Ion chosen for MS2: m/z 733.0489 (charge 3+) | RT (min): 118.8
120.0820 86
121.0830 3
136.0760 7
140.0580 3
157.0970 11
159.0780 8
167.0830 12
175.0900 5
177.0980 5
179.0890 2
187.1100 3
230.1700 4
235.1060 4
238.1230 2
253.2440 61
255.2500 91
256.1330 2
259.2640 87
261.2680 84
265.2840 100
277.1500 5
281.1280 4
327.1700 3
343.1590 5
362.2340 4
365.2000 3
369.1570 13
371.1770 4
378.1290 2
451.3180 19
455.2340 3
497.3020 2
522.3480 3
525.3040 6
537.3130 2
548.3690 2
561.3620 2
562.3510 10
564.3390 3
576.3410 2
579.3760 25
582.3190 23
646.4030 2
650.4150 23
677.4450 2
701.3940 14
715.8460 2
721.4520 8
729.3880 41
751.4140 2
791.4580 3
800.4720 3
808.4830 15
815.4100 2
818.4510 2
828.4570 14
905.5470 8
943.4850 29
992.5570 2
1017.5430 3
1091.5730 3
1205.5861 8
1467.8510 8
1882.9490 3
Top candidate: [+304.2071]-GYGFVDFDSPSAAQK[+304.2071] (firm)
Chemical formula: C88[13C]14H151N19[15N]4O30; Monoisotopic mass: 2196.1348 Da; Precursor error: -4.5 ppm; Explained intensity: 39%; Backbone bonds with an ion: 13 of 14; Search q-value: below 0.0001; Neutral mass: 2196.125 Da; Residues the ladder does not order: F7-D8
Ion assignments: {"imm F": 120.0820, "b4": 729.3880, "b6": 943.4850, "y2": 579.3760, "y3": 650.4150, "b3": 582.3190, "y1": 451.3180, "y5": 808.4830, "a4": 701.3940, "b5": 828.4570, "y2-17": 562.3510, "b8": 1205.5861, "y6": 905.5470, "y4": 721.4520, "imm Y": 136.0760, "b2": 525.3040, "int. SPSA": 343.1590, "b1": 362.2340, "y5-17": 791.4580, "a2": 497.3020, "int. DFD": 378.1290, "y7": 992.5570}

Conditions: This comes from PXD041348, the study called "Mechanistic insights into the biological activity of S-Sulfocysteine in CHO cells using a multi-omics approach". Organism(s): Cricetulus griseus. Sample details: run type: fraction series; strain: CHO-K1 GS; material: cells; extract: tryptic peptides, high pH reversed-phase fraction; fraction: fraction 3. Enzymatic digestion was performed using trypsin. Spectra were acquired on timsTOF Pro.